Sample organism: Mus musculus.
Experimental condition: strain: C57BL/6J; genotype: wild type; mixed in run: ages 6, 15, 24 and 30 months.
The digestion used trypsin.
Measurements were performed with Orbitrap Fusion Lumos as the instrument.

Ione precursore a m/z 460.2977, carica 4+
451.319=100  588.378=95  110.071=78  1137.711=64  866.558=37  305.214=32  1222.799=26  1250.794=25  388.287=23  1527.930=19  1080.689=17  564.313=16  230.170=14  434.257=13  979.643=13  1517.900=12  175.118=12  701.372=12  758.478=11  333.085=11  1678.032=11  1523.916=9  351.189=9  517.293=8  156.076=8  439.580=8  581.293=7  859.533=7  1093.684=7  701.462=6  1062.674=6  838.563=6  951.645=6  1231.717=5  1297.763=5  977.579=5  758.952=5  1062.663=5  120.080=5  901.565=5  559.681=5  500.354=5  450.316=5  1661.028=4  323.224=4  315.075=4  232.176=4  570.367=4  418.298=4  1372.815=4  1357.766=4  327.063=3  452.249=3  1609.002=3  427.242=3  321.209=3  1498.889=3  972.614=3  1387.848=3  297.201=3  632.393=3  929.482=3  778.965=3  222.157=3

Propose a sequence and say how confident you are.
(tmtpro)-EK(tmtpro)LTGLHK(tmtpro) [confident, 99%]

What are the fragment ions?
y1: 451.319
y2: 588.378
y3: 701.462
y4: 758.478
y5: 859.533
y6: 972.614
b1: 434.257
b2: 866.558
b3: 979.643
b4: 1080.689
b5: 1137.711
b6: 1250.794
b7: 1387.848
y2-H2O: 570.367
b4-H2O: 1062.674
a2: 838.563
a3: 951.645
a6: 1222.799
imm(H): 110.071
tag ion: 305.214

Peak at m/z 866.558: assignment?
The signal at m/z 866.558 is annotated b2: the first 2 residues (EK), charge 1+.

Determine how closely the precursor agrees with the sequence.
The theoretical m/z is 460.2975, which gives an error of +0.5 ppm.

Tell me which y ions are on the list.
y1, y2, y3, y4, y5 and y6.

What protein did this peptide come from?
Spectrin beta chain, non-erythrocytic 1 (Sptbn1, Q62261), residues 1353 to 1360.